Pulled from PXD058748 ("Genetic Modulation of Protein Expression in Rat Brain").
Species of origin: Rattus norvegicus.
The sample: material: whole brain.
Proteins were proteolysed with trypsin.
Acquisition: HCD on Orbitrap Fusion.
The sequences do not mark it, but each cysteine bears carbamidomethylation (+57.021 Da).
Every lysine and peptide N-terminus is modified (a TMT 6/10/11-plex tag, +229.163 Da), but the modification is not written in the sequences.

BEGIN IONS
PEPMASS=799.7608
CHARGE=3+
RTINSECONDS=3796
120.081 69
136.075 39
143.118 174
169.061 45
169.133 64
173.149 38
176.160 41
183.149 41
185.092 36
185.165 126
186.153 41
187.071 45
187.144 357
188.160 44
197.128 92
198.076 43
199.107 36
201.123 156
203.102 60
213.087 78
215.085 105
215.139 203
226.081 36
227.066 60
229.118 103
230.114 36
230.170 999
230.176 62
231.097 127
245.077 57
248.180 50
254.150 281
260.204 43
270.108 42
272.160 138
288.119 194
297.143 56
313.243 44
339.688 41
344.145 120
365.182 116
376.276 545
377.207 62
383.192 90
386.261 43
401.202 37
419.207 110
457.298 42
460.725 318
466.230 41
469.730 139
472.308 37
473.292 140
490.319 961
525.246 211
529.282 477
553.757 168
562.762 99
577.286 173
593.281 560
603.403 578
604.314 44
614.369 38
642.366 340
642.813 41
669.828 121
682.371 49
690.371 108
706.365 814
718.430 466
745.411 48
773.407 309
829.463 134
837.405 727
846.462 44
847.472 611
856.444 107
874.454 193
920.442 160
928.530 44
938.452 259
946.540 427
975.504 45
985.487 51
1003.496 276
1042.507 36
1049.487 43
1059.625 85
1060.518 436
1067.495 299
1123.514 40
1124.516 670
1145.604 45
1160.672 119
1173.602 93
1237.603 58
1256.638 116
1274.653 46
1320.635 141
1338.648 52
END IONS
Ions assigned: 376.276 is y1 +K, 490.319 is y2 +N, 603.403 is y3 +I, 718.430 is y4 +D, 847.472 is y5 +E, 946.540 is y6 +V, 1059.625 is y7 +I, 1160.672 is y8 +T, 846.462 is y13++, 377.207 is b1 +M(ox), 593.281 is b3 +TD, 706.365 is b4 +I, 837.405 is b5 +M, 938.452 is b6 +T, 1067.495 is b7 +E, 1124.516 is b8 +G, 1237.603 is b9 +I, 1338.648 is b10 +T, 472.308 is y2-H2O, 473.292 is y2-NH3, 829.463 is y5-H2O, 928.530 is y6-H2O, 529.282 is b3-CH4SO, 642.366 is b4-CH4SO, 773.407 is b5-CH4SO, 874.454 is b6-CH4SO, 920.442 is b6-H2O, 1003.496 is b7-CH4SO, 1049.487 is b7-H2O, 1060.518 is b8-CH4SO, 1173.602 is b9-CH4SO, 1274.653 is b10-CH4SO, 1320.635 is b10-H2O, 169.061 is EG-H2O internal, 187.071 is EG internal, 187.144 is IT-CO internal, 197.128 is IT-H2O internal, 201.123 is DI-CO internal, 203.102 is TE-CO internal, 213.087 is TE-H2O internal, 215.139 is IT internal, 227.066 is ED-H2O internal, 229.118 is DI internal, 231.097 is TE internal, 245.077 is ED internal, 254.150 is GIT-H2O internal, 270.108 is TEG-H2O internal, 272.160 is GIT internal, 288.119 is TEG internal, 344.145 is VED internal, 401.202 is TEGI internal, 230.170 is intact tag
Peptide matches: {"M(ox)TDIMTEGITIVEDINK": "99%"}
PTMs: oxidation on M1; Formula: C97[13C]8H179N21[15N]2O35S2; Calculated mass: 2396.2584 Da; Bonds covered: 15 of 16; From protein: Syntaxin-binding protein 1 (Stxbp1, P61765); Residues: 47-63; Precursor neutral mass: 2396.261 Da